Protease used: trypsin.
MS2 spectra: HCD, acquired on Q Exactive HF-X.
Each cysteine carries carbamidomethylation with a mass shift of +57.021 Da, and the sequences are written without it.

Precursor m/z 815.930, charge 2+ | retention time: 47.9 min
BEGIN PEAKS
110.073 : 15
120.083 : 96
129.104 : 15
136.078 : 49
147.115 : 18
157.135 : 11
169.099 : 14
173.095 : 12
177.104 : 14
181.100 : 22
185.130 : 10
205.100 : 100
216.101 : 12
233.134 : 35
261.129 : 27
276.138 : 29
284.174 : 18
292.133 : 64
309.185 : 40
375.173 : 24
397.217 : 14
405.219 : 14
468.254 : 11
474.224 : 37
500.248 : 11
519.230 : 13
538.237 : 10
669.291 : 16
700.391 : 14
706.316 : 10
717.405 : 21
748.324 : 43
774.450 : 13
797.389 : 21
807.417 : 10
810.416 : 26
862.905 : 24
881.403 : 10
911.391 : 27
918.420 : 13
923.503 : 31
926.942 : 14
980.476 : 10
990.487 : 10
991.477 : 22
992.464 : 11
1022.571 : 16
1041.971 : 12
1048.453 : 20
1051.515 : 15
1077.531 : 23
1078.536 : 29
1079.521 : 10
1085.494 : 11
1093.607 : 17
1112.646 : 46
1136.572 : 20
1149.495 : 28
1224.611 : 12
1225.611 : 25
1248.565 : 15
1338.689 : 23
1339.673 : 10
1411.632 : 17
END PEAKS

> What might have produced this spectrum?
M[Oxidation]INYAVIGTSM[Oxidation]ITGK (confidence 0.90)

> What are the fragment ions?
y1-H2O at 129.10, immonium Y at 136.08, y1 at 147.12, a2 at 233.13, b2 at 261.13, b3 at 375.17, b4 at 538.24, precursor-NH3++ at 807.42, y8 at 810.42, y9 at 923.50, y10 at 1022.57, y11 at 1093.61
Probably co-isolated: YQLFSGTTNEAIER/2 at m/z 814.91, with b2 at 292.13, b3 at 405.22, b7 at 797.39, y10 at 1077.53, y11 at 1224.61